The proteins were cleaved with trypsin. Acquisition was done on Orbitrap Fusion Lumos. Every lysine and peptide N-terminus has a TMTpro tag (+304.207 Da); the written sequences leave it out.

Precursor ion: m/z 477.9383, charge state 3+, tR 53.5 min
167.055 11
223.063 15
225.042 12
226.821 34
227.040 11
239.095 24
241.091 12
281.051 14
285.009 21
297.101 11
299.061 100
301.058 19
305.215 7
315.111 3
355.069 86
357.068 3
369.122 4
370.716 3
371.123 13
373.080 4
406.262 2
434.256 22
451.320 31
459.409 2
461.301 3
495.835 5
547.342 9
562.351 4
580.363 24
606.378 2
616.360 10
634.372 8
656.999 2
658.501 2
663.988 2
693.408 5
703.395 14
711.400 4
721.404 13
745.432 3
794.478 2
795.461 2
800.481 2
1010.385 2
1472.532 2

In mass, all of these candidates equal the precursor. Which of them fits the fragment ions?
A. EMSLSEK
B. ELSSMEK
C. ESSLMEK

B. The counts of b and y ions that match are 3 for A, 7 for B and 5 for C.

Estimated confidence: high, 99%
Peak identities:
mz,ion
451.32,y1
580.36,y2
711.40,y3
434.26,b1
547.34,b2
634.37,b3
721.40,b4
562.35,y2-18
616.36,b3-18
703.40,b4-18
406.26,a1
606.38,a3
693.41,a4
305.22,whole tag